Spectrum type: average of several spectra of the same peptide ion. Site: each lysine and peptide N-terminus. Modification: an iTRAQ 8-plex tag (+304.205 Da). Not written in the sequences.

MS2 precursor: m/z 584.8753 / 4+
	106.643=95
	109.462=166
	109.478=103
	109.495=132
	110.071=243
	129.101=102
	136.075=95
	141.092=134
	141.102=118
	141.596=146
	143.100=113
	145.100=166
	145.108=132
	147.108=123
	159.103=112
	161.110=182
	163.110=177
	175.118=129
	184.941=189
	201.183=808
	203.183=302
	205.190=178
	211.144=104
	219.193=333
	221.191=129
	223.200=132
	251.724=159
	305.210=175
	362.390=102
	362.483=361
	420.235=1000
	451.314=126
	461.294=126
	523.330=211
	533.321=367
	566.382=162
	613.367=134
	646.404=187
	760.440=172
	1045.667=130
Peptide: DIINVKPLIDRK (confidence 99%)
Elemental formula: C85[13C]21H186N27[15N]3O27
Matched intensity: 29%
Protein match: Oxygen-evolving enhancer protein 3-1, chloroplastic (PSBQ1, Q9XFT3)
Location: 133-144
Species: Arabidopsis thaliana
Residues whose order the peaks leave open: V5-K6, P7-R11
Peak annotations: 305.210 = whole tag, 420.235 = b1, 451.314 = y1, 523.330 = y6(2+), 533.321 = b2, 646.404 = b3, 760.440 = b4, 1045.667 = y6

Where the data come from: The biological material was derived from Arabidopsis thaliana. Acquired with HCD fragmentation.